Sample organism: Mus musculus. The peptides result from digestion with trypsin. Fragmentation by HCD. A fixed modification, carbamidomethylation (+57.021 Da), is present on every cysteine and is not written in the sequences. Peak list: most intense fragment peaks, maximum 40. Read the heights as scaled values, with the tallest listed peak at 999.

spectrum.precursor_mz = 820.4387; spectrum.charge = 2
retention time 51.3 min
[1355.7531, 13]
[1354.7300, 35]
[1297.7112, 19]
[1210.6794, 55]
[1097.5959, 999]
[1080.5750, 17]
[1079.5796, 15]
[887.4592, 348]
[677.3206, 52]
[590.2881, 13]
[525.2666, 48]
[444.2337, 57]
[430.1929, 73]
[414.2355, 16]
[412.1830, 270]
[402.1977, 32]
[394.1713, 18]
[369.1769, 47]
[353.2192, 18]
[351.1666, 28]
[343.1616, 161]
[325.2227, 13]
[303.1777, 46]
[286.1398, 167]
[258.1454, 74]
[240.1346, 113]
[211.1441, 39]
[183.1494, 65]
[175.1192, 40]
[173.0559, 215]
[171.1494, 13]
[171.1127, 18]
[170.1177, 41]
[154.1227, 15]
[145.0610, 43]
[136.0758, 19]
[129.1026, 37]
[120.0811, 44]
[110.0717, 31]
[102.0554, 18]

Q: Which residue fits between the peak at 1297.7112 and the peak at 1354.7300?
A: The gap equals 57.0188 and corresponds to glycine (G), which has a residue mass of 57.0215.

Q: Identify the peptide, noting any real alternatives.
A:
- (carb)-ELGSLPLPLSASEQR (0.90)

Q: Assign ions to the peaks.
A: 102.0554 (immonium E); 145.0610 (a1); 171.1127 (internal LG); 173.0559 (b1); 175.1192 (y1); 183.1494 (internal LP-28); 211.1441 (internal LP); 258.1454 (a2); 286.1398 (b2); 303.1777 (y2); 343.1616 (b3); 402.1977 (a4); 412.1830 (b4-18); 430.1929 (b4); 444.2337 (y8^2); 525.2666 (b5-18); 590.2881 (y5); 677.3206 (y6); 887.4592 (y8); 1079.5796 (y10-18); 1080.5750 (y10-17); 1097.5959 (y10); 1210.6794 (y11); 1297.7112 (y12); 1354.7300 (y13)

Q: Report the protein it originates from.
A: Syntaxin-12 (Stx12, Q9ER00), residues 83 to 97.

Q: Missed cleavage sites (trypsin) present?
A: None.